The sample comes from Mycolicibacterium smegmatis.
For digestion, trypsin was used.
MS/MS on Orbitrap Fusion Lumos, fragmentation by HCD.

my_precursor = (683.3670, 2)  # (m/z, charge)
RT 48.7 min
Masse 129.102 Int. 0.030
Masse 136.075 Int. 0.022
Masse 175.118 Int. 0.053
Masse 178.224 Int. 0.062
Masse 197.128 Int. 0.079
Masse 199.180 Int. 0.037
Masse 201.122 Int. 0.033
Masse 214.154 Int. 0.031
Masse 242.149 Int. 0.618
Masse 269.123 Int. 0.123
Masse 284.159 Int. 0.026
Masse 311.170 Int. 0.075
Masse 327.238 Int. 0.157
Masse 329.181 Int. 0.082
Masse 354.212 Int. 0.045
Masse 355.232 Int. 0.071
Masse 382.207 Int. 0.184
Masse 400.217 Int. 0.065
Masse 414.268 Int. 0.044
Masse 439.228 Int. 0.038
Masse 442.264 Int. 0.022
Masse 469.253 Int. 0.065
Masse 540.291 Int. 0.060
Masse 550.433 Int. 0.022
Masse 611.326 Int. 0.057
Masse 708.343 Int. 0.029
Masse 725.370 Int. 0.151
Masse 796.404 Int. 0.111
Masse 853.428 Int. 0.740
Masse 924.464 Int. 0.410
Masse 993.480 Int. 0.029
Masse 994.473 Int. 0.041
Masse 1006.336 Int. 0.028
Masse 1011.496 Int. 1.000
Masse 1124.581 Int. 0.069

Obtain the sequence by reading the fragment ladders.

Precursor m/z 683.3670 at 2+ works out to 1364.719 Da neutral mass.

y ladder from the C-terminus, baseline water + proton = 19.018:
y1 175.118: +156.100 = R
y3 469.253: +294.135 = maybe F + F
y4 540.291: +71.038 = A
y5 611.326: +71.035 = A
y6 725.370: +114.044 = N
y7 796.404: +71.034 = A
y8 853.428: +57.024 = G
y9 924.464: +71.036 = A
y10 1011.496: +87.032 = S
y11 1124.581: +113.085 = L/I
Final y -> MH+: 241.15 = possibly L/I + Q

b series, N-terminal residue first, counted from a proton (1.007):
b ion 242.149: +241.142 = possibly L/I + Q
b ion 355.232: +113.083 = L/I
b ion 442.264: +87.032 = S

Partial sequence: <gap 241.142>LSAGANAA<gap 294.135>R. Mass does not tell L from I, so L stands for either.

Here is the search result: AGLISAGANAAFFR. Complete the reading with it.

The gap of 241.142 is AGL, calculated 241.143.
The gap of 294.135 is FF, calculated 294.137.
Calculated mass 1364.720 Da; observed 1364.719 Da.

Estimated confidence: confident
Explained peaks:
175.118: y1
201.122: IS internal
214.154: a3
242.149: b3
327.238: a4
329.181: ISAG internal
355.232: b4
414.268: a5
442.264: b5
469.253: y3
540.291: y4
611.326: y5
708.343: y6-NH3
725.370: y6
796.404: y7
853.428: y8
924.464: y9
993.480: y10-H2O
994.473: y10-NH3
1011.496: y10
1124.581: y11